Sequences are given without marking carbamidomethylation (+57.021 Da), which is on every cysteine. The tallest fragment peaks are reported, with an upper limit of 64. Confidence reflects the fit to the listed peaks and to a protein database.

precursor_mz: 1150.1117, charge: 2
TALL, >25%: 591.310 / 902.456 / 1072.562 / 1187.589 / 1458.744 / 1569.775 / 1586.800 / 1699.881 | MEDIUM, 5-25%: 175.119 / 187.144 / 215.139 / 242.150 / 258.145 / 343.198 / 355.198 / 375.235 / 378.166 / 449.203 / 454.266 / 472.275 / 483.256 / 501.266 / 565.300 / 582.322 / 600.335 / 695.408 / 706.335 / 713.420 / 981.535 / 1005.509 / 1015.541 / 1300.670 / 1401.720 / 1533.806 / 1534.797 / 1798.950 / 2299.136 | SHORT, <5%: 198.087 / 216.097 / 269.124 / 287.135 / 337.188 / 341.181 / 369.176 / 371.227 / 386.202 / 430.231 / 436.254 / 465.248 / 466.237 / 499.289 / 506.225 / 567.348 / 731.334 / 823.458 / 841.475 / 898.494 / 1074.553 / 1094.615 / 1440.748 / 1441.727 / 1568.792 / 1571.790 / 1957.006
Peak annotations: 175.119 is y1 +R; 375.235 is y3 +SL; 591.310 is y5 +SE; 706.335 is y6 +D; 902.456 is y8 +PV; 1015.541 is y9 +L; 1072.562 is y10 +G; 1187.589 is y11 +D; 1300.670 is y12 +I; 1401.720 is y13 +T; 1458.744 is y14 +G; 1586.800 is y15 +Q; 1699.881 is y16 +I; 1798.950 is y17 +V; 1957.006 is y19 +SA; 215.139 is b2 +TL; 343.198 is b3 +Q; 430.231 is b4 +S; 501.266 is b5 +A; 600.335 is b6 +V; 713.420 is b7 +I; 841.475 is b8 +Q; 898.494 is b9 +G; 1441.727 is y14-NH3; 1568.792 is y15-H2O; 1569.775 is y15-NH3; 483.256 is b5-H2O; 582.322 is b6-H2O; 695.408 is b7-H2O; 981.535 is b10-H2O; 1094.615 is b11-H2O; 187.144 is a2; 198.087 is int(QS-H2O); 216.097 is int(QS); 242.150 is int(LQ); 258.145 is int(SAV); 269.124 is int(QSA-H2O); 287.135 is int(QSA); 371.227 is int(SAVI); 386.202 is int(QSAV)
Best hit: TLQSAVIQGTIDGLPVDSESLR (very high, 99%)
Elemental formula: C98H167N27O36
Theoretical neutral mass: 2298.2067 Da
Precursor error: +0.9 ppm
Residues the ladder does not order: T1-L2, P15-V16, S18-E19, S20-L21

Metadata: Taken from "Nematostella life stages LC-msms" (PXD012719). The sample is from Nematostella vectensis. The enzyme used for digestion was trypsin. Recorded on Q Exactive. Note that fragments of known charge are reported as if singly charged.